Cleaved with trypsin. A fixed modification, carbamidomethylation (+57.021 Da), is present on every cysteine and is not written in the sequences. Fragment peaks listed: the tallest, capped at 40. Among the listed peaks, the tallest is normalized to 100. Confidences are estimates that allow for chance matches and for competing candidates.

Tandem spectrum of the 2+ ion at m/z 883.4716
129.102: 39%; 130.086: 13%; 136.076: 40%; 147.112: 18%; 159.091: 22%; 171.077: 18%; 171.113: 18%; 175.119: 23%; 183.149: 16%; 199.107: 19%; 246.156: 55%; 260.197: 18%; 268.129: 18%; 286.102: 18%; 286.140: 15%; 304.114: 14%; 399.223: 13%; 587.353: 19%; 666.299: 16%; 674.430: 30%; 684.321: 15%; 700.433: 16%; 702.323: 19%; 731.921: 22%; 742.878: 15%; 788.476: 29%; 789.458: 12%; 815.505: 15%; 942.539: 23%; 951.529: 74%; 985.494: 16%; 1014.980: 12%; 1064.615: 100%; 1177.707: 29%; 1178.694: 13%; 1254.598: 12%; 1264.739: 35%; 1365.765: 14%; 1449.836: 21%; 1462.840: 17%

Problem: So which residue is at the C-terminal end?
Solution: K = lysine.

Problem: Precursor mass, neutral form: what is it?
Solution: Neutral mass = 2 × (m/z − 1.00728) = 1764.929 Da.

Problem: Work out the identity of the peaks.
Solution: 147.112 = y1+; 260.197 = y2+; 674.430 = y6+; 788.476 = y7+; 951.529 = y8+; 1064.615 = y9+; 1177.707 = y10+; 1264.739 = y11+; 1365.765 = y12+; 1462.840 = y13+; 731.921 = y13++; 304.114 = b3+; 702.323 = b7+; 129.102 = y1-H2O+; 130.086 = y1-NH3+; 171.077 = b2-H2O+; 286.102 = b3-H2O+; 684.321 = b7-H2O+; 171.113 = PT-CO internal; 199.107 = PT internal; 268.129 = PTS-H2O internal; 286.140 = PTS internal; 399.223 = PTSI internal; 136.076 = imm. Y

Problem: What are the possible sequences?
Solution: STDPTSILYNGPFLLK [99%]

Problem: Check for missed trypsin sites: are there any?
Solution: No site was missed.

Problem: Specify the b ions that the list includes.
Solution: b3 and b7.